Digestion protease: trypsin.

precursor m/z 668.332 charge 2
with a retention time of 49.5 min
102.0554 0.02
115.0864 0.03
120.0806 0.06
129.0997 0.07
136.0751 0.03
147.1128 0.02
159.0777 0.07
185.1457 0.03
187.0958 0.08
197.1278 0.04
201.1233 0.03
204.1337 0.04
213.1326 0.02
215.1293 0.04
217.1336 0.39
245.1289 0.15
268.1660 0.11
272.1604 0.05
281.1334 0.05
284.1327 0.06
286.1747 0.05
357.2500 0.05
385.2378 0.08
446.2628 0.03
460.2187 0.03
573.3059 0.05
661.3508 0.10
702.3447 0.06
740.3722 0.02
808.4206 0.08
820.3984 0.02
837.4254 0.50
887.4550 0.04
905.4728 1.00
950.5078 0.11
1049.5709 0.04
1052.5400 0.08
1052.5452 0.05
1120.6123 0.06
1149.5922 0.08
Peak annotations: 102.0554 -> imm E, 120.0806 -> imm F, 147.1128 -> y1+, 159.0777 -> a2+, 204.1337 -> y2+, 217.1336 -> int. PF-CO, 245.1289 -> int. PF, 446.2628 -> y4+, 460.2187 -> int. PFSQ, 573.3059 -> int. PFSQL, 661.3508 -> y6+, 702.3447 -> int. PFSQLE, 808.4206 -> y7+, 887.4550 -> y8-H2O+, 905.4728 -> y8+, 1052.5400 -> y9+, 1149.5922 -> y10+
Top candidate: GEPFPFSQLEGK
Est. probability: 99%
Mods: none
Molecular formula: C62H90N14O19
Share of listed intensity explained: 59%
Backbone bonds with an ion: 8 of 11
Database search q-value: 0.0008